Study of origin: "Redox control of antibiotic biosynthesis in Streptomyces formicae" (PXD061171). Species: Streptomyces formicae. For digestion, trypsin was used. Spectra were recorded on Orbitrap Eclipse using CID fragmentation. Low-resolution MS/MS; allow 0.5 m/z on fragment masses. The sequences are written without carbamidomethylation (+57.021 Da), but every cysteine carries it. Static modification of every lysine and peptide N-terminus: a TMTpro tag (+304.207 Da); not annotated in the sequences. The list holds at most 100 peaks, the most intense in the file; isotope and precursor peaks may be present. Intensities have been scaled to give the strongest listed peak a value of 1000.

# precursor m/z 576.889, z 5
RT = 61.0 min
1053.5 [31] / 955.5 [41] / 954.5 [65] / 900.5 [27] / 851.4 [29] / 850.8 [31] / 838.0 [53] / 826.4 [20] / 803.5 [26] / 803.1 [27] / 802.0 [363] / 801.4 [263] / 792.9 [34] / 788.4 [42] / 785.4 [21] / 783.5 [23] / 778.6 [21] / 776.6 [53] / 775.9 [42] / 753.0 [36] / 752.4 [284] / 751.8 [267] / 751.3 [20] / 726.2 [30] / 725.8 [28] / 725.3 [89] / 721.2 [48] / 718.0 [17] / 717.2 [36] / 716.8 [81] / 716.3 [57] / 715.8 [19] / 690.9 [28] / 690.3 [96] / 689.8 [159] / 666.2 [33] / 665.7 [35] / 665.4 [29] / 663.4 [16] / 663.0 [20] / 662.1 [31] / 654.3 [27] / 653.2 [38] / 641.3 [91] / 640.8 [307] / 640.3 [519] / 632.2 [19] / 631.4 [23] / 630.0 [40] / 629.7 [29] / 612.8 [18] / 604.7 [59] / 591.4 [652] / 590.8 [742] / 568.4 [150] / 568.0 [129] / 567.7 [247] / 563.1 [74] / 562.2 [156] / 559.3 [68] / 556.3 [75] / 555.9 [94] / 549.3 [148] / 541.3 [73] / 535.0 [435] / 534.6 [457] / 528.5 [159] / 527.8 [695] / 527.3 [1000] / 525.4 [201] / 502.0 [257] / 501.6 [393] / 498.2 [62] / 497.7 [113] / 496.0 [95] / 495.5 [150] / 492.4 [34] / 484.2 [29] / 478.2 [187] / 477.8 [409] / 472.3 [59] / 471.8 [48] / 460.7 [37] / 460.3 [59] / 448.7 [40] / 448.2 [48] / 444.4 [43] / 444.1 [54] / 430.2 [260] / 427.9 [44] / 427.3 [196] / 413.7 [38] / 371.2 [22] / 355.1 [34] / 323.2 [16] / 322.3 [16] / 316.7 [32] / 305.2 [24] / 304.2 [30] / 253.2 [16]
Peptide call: EDPERHDFTAVVGEVTEHPQQR
Confidence in the match: 99%
Mods: only the fixed ones | Elemental formula: C117[13C]7H191N35[15N]2O42 | Calculated mass: 2879.4123 Da | Matched intensity: 27% | Backbone bonds with an ion: 8 of 21 | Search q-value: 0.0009 | Protein match: Kinase protein (KY5_6289, A0A291QIF5) | Location: 377-398 | Order not shown by the fragments: E1-D2, P3-F8, G13-E14, V15-E17, H18-R22
Labelled peaks: y11^3 = 427.3; y8^2 = 497.7; b11^3 or b6^2 = 534.6; b2 = 549.3; b12^3 = 567.7; y10^2 = 590.8; y11^2 = 640.3; y5 = 665.4; y12^2 = 689.8; y13^2 = 725.3; b10^2 = 751.8; y14^2 = 775.9; b11^2 = 801.4